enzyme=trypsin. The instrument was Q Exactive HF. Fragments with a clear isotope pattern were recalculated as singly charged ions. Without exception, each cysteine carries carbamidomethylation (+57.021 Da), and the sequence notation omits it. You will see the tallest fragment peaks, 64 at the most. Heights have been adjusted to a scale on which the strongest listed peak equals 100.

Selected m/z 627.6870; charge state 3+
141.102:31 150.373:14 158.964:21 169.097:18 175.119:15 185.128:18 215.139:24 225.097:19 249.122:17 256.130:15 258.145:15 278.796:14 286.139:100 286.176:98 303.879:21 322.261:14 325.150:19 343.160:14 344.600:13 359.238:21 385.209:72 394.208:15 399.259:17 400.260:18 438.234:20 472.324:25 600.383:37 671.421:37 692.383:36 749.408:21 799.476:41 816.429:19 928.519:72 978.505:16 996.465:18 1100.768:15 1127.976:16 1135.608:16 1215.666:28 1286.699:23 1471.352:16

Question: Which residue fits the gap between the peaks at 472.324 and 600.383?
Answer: Here the gap is 128.059, a match for glutamine (Q) with its residue mass of 128.059.

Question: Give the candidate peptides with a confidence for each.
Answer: GDIVIPASSIEQAQIIAR (prob. 0.99)

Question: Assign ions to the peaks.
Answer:
mz,ion
141.102,int. PA-CO
169.097,int. PA
175.119,y_1
185.128,int. IA
256.130,int. PAS
258.145,a_3
286.139,b_3
343.160,int. PASS
359.238,y_3
385.209,b_4
472.324,y_4
600.383,y_5
671.421,y_6
692.383,y_13^2
799.476,y_7
928.519,y_8
1215.666,y_11
1286.699,y_12

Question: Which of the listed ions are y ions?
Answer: y1, y3, y4, y5, y6, y7, y8, y11, y12 and y13.

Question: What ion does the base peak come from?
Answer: Assignment for m/z 286.139: b_3, i.e. the first 3 residues (GDI), charge 1+.